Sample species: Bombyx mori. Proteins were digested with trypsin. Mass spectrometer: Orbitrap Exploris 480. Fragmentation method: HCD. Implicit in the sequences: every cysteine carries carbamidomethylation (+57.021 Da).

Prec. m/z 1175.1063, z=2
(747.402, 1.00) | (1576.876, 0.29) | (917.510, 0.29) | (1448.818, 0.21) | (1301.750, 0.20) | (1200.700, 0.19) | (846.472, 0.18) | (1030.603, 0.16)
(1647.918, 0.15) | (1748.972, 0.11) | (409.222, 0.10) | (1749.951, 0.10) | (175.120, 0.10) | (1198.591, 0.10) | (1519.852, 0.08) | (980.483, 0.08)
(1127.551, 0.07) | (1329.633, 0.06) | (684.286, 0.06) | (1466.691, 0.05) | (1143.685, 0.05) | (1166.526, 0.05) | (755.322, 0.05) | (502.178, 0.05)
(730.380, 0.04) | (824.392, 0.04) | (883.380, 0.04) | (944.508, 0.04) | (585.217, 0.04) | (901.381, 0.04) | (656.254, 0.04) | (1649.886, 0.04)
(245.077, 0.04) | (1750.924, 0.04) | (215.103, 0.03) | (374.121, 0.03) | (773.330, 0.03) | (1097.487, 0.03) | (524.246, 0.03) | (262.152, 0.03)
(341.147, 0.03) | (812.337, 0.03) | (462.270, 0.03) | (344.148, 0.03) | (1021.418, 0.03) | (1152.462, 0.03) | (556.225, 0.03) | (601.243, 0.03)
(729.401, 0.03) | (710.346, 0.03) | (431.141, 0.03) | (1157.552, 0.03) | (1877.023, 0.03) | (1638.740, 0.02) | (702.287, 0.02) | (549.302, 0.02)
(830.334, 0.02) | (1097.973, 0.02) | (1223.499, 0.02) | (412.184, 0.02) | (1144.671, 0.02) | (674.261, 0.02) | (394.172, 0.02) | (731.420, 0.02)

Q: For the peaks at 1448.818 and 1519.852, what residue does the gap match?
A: The gap is 71.034, which matches alanine (A), residue mass 71.037.

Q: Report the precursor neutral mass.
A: A neutral mass of 2348.198 Da follows from (m/z − 1.00728) × 2.

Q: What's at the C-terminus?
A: Arginine, R.

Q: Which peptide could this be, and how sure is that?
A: VDEEGATAGAFTGLIAVPTSSLSR, very high, 99%

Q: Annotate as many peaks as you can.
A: y1 at 175.12 | b2 at 215.10 | internal DE at 245.08 | y2 at 262.15 | b3 at 344.15 | internal DEE at 374.12 | internal DEEG at 431.14 | y4 at 462.27 | y5 at 549.30 | b6 at 601.24 | b7-H2O at 684.29 | y7-H2O at 729.40 | y7-NH3 at 730.38 | y7 at 747.40 | b8-H2O at 755.32 | b8 at 773.33 | b9-H2O at 812.34 | y8 at 846.47 | b10-H2O at 883.38 | y9 at 917.51 | y10 at 1030.60 | y11 at 1143.69 | y12 at 1200.70 | y13 at 1301.75 | y14 at 1448.82 | y15 at 1519.85 | y16 at 1576.88 | y17 at 1647.92 | y18 at 1748.97 | y20 at 1877.02